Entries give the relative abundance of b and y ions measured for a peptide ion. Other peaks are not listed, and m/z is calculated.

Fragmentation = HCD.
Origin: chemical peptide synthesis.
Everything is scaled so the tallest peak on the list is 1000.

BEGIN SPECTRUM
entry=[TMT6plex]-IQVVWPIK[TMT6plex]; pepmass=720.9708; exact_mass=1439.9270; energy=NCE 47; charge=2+
|mass|Rel. Int.|ion|
|---:|---:|---:|
|343.2543|680|b1|
|376.2757|590|y1|
|471.3128|1000|b2|
|489.3598|90|y2|
|570.3813|470|b3|
|586.4125|440|y3|
|669.4497|230|b4|
|772.4919|80|y4|
|855.5290|30|b5|
|871.5603|10|y5|
END SPECTRUM

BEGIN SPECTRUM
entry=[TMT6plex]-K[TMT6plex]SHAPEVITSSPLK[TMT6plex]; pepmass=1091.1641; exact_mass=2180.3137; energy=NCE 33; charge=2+
|mass|Rel. Int.|ion|
|---:|---:|---:|
|376.2757|540|y1|
|586.4125|1000|y3|
|587.4281|600|b1|
|660.9056|160|b8^2+|
|673.4446|290|y4|
|674.4601|300|b2|
|760.4766|170|y5|
|811.5190|570|b3|
|861.5243|380|y6|
|882.5562|910|b4|
|974.6083|210|y7|
|1073.6768|190|y8|
|1108.6515|170|b6|
|1207.7200|200|b7|
|1299.7721|660|y10|
|1320.8040|170|b8|
|1507.8682|100|y12|
|1594.9001|100|y13|
|1595.9158|140|b11|
END SPECTRUM

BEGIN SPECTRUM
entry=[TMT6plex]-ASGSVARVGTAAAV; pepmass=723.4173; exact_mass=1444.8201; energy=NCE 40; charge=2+
|mass|Rel. Int.|ion|
|---:|---:|---:|
|118.0863|160|y1|
|189.1234|340|y2|
|260.1605|60|y3|
|301.2073|940|b1|
|388.2393|330|b2|
|429.7534|470|b7^2+|
|445.2608|140|b3|
|479.2876|40|b8^2+|
|489.2667|10|y6|
|507.7983|40|b9^2+|
|532.2928|540|b4|
|558.3221|200|b10^2+|
|588.3351|30|y7|
|593.8407|370|b11^2+|
|629.3593|600|b12^2+|
|631.3613|1000|b5|
|664.8778|310|b13^2+|
|702.3984|430|b6|
|744.4363|70|y8|
|815.4734|120|y9|
|858.4995|40|b7|
|914.5418|80|y10|
|1001.5738|80|y11|
|1058.5953|180|y12|
|1115.6371|30|b10|
|1145.6273|490|y13|
|1186.6742|20|b11|
|1257.7113|20|b12|
END SPECTRUM

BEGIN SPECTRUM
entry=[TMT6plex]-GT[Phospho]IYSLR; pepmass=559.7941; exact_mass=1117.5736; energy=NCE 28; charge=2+
|mass|Rel. Int.|ion|
|---:|---:|---:|
|175.1190|470|y1|
|287.1917|120|b1|
|288.2030|170|y2|
|375.2350|280|y3|
|468.2057|410|b2|
|538.2984|340|y4|
|651.3824|1000|y5|
|744.3531|210|b4|
|831.3851|70|b5|
END SPECTRUM

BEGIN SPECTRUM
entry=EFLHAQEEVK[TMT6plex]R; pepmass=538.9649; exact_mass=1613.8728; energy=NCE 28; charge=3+
|mass|Rel. Int.|ion|
|---:|---:|---:|
|175.1190|100|y1|
|277.1183|250|b2|
|316.2263|60|y3^2+|
|380.7476|100|y4^2+|
|390.2024|20|b3|
|445.2689|50|y5^2+|
|509.2982|190|y6^2+|
|544.8167|980|y7^2+|
|598.2984|20|b5|
|613.3462|1000|y8^2+|
|669.8882|430|y9^2+|
|720.8879|60|b10^2+|
|743.4224|20|y10^2+|
|855.3995|20|b7|
END SPECTRUM

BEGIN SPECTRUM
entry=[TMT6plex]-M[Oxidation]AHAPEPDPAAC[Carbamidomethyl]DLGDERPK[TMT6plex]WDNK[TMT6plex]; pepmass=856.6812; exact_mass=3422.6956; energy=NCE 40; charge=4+
|mass|Rel. Int.|ion|
|---:|---:|---:|
|293.1544|757|b3^2+|
|328.6730|406|b4^2+|
|376.2757|324|y1|
|377.2056|257|b1|
|441.7207|284|b6^2+|
|448.2427|338|b2|
|467.9504|68|y7^3+|
|490.2471|68|b7^2+|
|490.3187|838|y2|
|510.9646|216|y8^3+|
|547.7606|216|b8^2+|
|585.3016|743|b3|
|605.3456|122|y3|
|606.0088|162|y11^3+|
|623.3714|189|y6^2+|
|656.3387|757|b4|
|701.4220|162|y7^2+|
|721.3737|95|y14^3+|
|765.9433|1000|y8^2+|
|777.4036|459|y16^3+|
|791.4249|230|y4|
|851.9675|108|y10^2+|
|882.4341|176|b6|
|908.5095|541|y11^2+|
|966.0230|189|y12^2+|
|1046.0383|243|y13^2+|
|1081.5569|338|y14^2+|
|1094.5138|95|b8|
|1117.0754|257|y15^2+|
|1165.6018|595|y16^2+|
|1245.7356|216|y6|
|1271.6416|95|y18^2+|
END SPECTRUM

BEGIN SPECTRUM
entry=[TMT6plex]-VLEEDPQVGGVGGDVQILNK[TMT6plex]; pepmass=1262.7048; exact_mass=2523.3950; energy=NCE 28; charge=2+
|mass|Rel. Int.|ion|
|---:|---:|---:|
|329.2386|60|b1|
|376.2757|90|y1|
|442.3227|50|b2|
|490.3187|70|y2|
|571.3653|80|b3|
|603.4027|100|y3|
|700.4079|100|b4|
|716.4868|50|y4|
|815.4348|1000|b5|
|844.5453|50|y5|
|855.4910|40|y15^2+|
|943.6138|120|y6|
|1040.5461|60|b7|
|1098.5891|30|y19^2+|
|1115.6622|30|y8|
|1139.6146|150|b8|
|1172.6836|140|y9|
|1196.6360|40|b9|
|1328.7736|30|y11|
|1352.7260|100|b11|
|1385.7950|200|y12|
|1484.8634|50|y13|
|1581.7958|40|b14|
|1709.9747|290|y15|
END SPECTRUM

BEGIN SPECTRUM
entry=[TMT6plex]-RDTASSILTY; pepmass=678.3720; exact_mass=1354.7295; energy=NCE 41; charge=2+
|mass|Rel. Int.|ion|
|---:|---:|---:|
|182.0812|550|y1|
|283.1288|390|y2|
|380.7112|230|b5^2+|
|386.2713|140|b1|
|424.2272|1000|b6^2+|
|480.7692|370|b7^2+|
|501.2982|120|b2|
|537.3113|100|b8^2+|
|602.3459|40|b3|
|673.3831|50|b4|
|760.4151|140|b5|
|847.4471|810|b6|
|960.5312|300|b7|
|1073.6152|50|b8|
END SPECTRUM

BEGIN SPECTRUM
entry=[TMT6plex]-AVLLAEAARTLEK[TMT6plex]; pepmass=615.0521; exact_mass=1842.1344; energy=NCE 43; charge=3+
|mass|Rel. Int.|ion|
|---:|---:|---:|
|301.2073|1000|b1|
|376.2757|890|y1|
|400.2757|870|b2|
|438.2792|50|y5^2+|
|473.7978|50|y6^2+|
|505.3183|530|y2|
|509.3163|590|y7^2+|
|513.3598|990|b3|
|562.8531|150|b9^2+|
|573.8376|40|y8^2+|
|609.3562|140|y9^2+|
|613.3770|30|b10^2+|
|618.4024|350|y3|
|626.4438|750|b4|
|665.8983|150|y10^2+|
|669.9189|30|b11^2+|
|697.4810|540|b5|
|719.4501|440|y4|
|722.4402|250|y11^2+|
|734.4402|100|b12^2+|
|771.9745|200|y12^2+|
|826.5236|340|b6|
|875.5512|20|y5|
|897.5607|120|b7|
|968.5978|60|b8|
|1017.6254|30|y7|
|1146.6680|30|y8|
|1217.7051|70|y9|
|1330.7892|60|y10|
END SPECTRUM

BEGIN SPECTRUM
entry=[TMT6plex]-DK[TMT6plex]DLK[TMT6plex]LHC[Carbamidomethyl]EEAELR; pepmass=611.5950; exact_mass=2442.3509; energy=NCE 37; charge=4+
|mass|Rel. Int.|ion|
|---:|---:|---:|
|175.1190|430|y1|
|288.2030|1000|y2|
|345.1971|100|b1|
|351.7312|30|b2^2+|
|409.2446|460|b3^2+|
|417.2456|30|y3|
|429.9462|110|b5^3+|
|465.7867|30|b4^2+|
|467.6409|160|b6^3+|
|488.2827|180|y4|
|513.3271|400|b7^3+|
|522.2324|110|y8^2+|
|566.6707|80|b8^3+|
|609.6849|260|b9^3+|
|617.3253|120|y5|
|644.4156|100|b5^2+|
|652.6991|510|b10^3+|
|676.3781|370|b11^3+|
|700.3943|90|y13^3+|
|700.9576|70|b6^2+|
|719.3923|630|b12^3+|
|746.3679|120|y6|
|757.0870|220|b13^3+|
|757.4034|260|y10^2+|
|769.4871|50|b7^2+|
|813.9454|300|y11^2+|
|817.4820|110|b3|
|871.4589|50|y12^2+|
|906.3986|280|y7|
|1043.4575|140|y8|
|1156.5415|60|y9|
END SPECTRUM

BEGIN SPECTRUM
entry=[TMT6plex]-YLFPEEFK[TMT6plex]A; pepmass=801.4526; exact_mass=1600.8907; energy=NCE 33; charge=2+
|mass|Rel. Int.|ion|
|---:|---:|---:|
|393.2336|530|b1|
|447.3128|130|y2|
|475.2632|50|y6^2+|
|506.3176|680|b2|
|548.7974|30|y7^2+|
|594.3813|190|y3|
|653.3860|830|b3|
|723.4238|260|y4|
|756.9288|260|b8^2+|
|852.4664|50|y5|
|879.4814|70|b5|
|949.5192|1000|y6|
|1008.5240|80|b6|
|1096.5876|340|y7|
|1155.5924|50|b7|
|1209.6716|210|y8|
END SPECTRUM

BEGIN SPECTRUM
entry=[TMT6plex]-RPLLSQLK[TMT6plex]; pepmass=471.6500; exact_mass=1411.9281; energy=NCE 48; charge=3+
|mass|Rel. Int.|ion|
|---:|---:|---:|
|193.6393|100|b1^2+|
|242.1657|60|b2^2+|
|298.7077|160|b3^2+|
|355.2498|80|b4^2+|
|376.2757|1000|y1|
|386.2713|310|b1|
|398.7657|110|b5^2+|
|462.7950|110|b6^2+|
|483.3241|40|b2|
|489.3598|390|y2|
|519.3371|20|b7^2+|
|596.4081|60|b3|
|617.4184|60|y3|
|704.4504|120|y4|
|709.4922|30|b4|
|796.5242|70|b5|
|817.5345|20|y5|
|924.5828|40|b6|
|1027.6713|20|y7|
END SPECTRUM

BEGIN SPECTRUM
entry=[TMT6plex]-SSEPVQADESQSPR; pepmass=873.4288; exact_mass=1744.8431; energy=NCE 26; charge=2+
|mass|Rel. Int.|ion|
|---:|---:|---:|
|175.1190|30|y1|
|272.1717|100|y2|
|317.2022|190|b1|
|359.2037|70|y3|
|404.2343|130|b2|
|487.2623|30|y4|
|533.2769|1000|b3|
|574.2944|320|y5|
|607.2940|40|y11^2+|
|630.3297|40|b4|
|703.3369|950|y6|
|729.3980|170|b5|
|818.3639|100|y7|
|857.4566|170|b6|
|889.4010|140|y8|
|928.4937|110|b7|
|1017.4596|130|y9|
|1043.5206|690|b8|
|1116.5280|30|y10|
|1172.5632|220|b9|
|1213.5808|760|y11|
|1259.5953|40|b10|
|1342.6233|60|y12|
|1387.6538|80|b11|
|1429.6554|110|y13|
|1474.6859|120|b12|
END SPECTRUM